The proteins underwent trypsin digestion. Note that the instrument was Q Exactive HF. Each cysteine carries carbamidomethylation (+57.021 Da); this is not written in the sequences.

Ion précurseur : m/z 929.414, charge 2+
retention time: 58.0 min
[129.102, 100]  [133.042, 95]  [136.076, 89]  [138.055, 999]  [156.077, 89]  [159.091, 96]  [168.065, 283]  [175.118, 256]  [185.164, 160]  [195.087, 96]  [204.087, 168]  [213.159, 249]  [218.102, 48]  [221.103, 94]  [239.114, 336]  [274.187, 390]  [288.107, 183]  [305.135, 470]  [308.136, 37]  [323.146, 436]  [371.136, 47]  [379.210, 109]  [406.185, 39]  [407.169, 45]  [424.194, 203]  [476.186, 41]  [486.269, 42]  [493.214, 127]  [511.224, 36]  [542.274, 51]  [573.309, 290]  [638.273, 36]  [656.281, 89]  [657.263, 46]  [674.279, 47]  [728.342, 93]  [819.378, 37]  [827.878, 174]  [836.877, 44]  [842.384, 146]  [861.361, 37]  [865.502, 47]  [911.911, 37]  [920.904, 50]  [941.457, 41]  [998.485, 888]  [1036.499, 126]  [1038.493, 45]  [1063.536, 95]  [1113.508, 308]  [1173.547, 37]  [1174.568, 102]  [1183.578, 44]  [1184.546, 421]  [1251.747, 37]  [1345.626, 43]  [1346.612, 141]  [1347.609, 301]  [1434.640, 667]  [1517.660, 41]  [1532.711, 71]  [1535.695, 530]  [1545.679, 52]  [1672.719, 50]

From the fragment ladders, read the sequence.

The precursor's neutral mass is 1856.813 Da, given m/z 929.414 and charge 2+.

y-ion series, C-terminus onward, starting at 19.018 (water plus a proton):
y1 175.118: +156.100 = R
y3 379.210: +204.092 = a gap that fits F + G (order open)
y4 542.274: +163.064 = Y
y5 728.342: +186.068 = W
y6 842.384: +114.042 = N
y7 941.457: +99.073 = V
y8 998.485: +57.028 = G
y9 1113.508: +115.023 = D
y10 1184.546: +71.038 = A
y11 1347.609: +163.063 = Y
y12 1434.640: +87.031 = S
y13 1535.695: +101.055 = T
Mass difference, last y ion to MH+: 322.13 = an unread stretch

The b-ion series, read from the N-terminus, with a start of 1.007 (one proton):
b 323.146: +322.139 = an unread stretch
b 424.194: +101.048 = T
b 511.224: +87.030 = S
b 674.279: +163.055 = Y

These steps get as far as <322.139>TSYADGVNWY<204.092>R, leaving the gaps open.

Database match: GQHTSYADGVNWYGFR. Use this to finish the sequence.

322.139 Da is GQH, whose residues add up to 322.139.
204.092 Da is GF, whose residues add up to 204.090.
Whole peptide: calculated 1856.823 Da, measured 1856.813.

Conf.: very likely, 90%
Labelled peaks:
y8	998.49
y12	1434.64
y13	1535.70
b3-H2O	305.14
b3	323.15
y10	1184.55
internal HT	239.11
y9	1113.51
y11	1347.61
y1	175.12
b4	424.19
y14-H2O^2+	827.88
y6	842.38
b5-H2O	493.21
y3	379.21
imm. W	159.09
internal HT-H2O	221.10
y5	728.34
imm. Y	136.08
b6-H2O	656.28
y4	542.27
p-NH3^2+	920.90
y14	1672.72
b6	674.28
b6-NH3	657.26
b4-NH3	407.17
y14^2+	836.88
y13-H2O	1517.66
y7	941.46
b4-H2O	406.19
b5	511.22